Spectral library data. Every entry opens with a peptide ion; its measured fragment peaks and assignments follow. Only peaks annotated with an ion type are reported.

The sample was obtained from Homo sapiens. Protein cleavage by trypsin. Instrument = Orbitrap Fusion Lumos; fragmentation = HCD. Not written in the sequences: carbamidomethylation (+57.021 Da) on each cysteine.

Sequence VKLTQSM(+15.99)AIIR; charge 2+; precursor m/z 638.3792
175.119	20	y1
228.171	42	b2
288.203	6	y2
323.244	13	b3-18
341.256	21	b3
472.326	10	y4
555.359	6	y5-64
556.845	19	y10-64^2
588.843	14	y10^2
606.383	7	p-64^2
619.361	5	y5
642.395	27	y6-64
706.393	18	y6
770.456	27	y7-64
834.453	19	y7
871.504	77	y8-64
935.500	41	y8
984.587	100	y9-64
1048.584	45	y9
Confidence: 99%

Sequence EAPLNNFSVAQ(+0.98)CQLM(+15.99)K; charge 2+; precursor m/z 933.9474
120.081	15	Imm-F
129.102	33	y1-18
147.112	15	y1
173.093	18	a2
201.087	31	b2
230.151	21	y2-64
280.130	38	b3-18
294.149	58	y2
325.188	100	int PLN
343.235	18	y3-64
402.181	22	int CQL
407.233	21	y3
439.231	34	int PLNN
489.176	24	int AQ(+0.98)CQ
586.302	25	int PLNNF
631.324	43	y5-64
695.324	24	y5
760.372	29	y6-64
824.369	18	y6
831.406	81	y7-64
895.410	38	y7
930.470	17	y8-64
931.470	19	y8-64 M+1
1017.507	61	y9-64
1081.519	23	y9
1164.569	25	y10-64
1392.660	24	y12-64
Confidence: 98%